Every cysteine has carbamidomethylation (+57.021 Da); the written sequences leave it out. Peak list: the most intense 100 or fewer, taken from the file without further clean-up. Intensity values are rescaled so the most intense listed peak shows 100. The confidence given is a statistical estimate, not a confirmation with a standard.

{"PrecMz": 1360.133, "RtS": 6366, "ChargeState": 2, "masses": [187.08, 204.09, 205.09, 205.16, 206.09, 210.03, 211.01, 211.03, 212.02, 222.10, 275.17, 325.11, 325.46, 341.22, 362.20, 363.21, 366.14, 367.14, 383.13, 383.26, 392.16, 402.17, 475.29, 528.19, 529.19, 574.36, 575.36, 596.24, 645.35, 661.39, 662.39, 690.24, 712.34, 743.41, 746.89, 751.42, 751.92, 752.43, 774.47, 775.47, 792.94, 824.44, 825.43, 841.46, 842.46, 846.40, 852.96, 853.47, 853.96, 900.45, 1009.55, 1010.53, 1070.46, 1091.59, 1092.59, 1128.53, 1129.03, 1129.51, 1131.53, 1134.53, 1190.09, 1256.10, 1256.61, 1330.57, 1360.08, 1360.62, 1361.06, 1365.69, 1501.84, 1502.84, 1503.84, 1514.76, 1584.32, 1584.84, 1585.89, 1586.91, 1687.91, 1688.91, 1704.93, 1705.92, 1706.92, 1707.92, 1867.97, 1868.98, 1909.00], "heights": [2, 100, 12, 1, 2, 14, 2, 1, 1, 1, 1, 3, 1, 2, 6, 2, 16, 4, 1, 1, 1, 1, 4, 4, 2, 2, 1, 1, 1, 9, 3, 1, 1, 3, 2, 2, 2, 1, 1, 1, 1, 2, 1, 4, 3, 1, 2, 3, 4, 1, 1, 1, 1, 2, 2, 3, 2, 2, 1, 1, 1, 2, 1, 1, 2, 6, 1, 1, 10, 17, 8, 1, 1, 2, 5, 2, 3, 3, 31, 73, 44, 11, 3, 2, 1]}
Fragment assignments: [(204.09, "HexNAc"), (205.09, "HexNAc 13C"), (206.09, "HexNAc 13C2"), (275.17, "y2"), (341.22, "b3"), (362.20, "y3"), (363.21, "y3 13C"), (366.14, "HexHexNAc"), (367.14, "HexHexNAc 13C"), (475.29, "y4"), (528.19, "Hex2HexNAc"), (529.19, "Hex2HexNAc 13C"), (574.36, "y5"), (575.36, "y5 13C"), (661.39, "y6"), (662.39, "y6 13C"), (751.42, "Y0^2"), (751.92, "Y0^2 13C"), (752.43, "Y0^2 13C2"), (774.47, "y7"), (775.47, "y7 13C"), (824.44, "b7-NH3"), (841.46, "b7"), (842.46, "b7 13C"), (852.96, "Y1^2"), (853.47, "Y1^2 13C"), (853.96, "Y1^2 13C2"), (1009.55, "b9-H2O"), (1010.53, "b9-NH3"), (1501.84, "Y0"), (1502.84, "Y0 13C"), (1503.84, "Y0 13C2"), (1704.93, "Y1"), (1705.92, "Y1 13C"), (1706.92, "Y1 13C2"), (1707.92, "Y1 13C3")]
Call: VLQCLN[Glycan:HexNAc2Hex5]ISVLSQK as its M+1 isotope (90%)
Molecular formula: C111H192N20O55S
Calculated monoisotopic mass: 2717.2563 Da
Intensity explained: 81%
From protein: Kallikrein-5 (KLK5, Q9Y337)
Location: 203-215
Neutral mass: 2718.251 Da (M+1 peak)
Order not fixed by the main ion series: V1-Q3, C4-N6, Q12-K13

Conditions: The sample comes from Homo sapiens. Sample conditions: material: reconstructed human epidermis. Digestion: trypsin. Recorded on Q Exactive HF.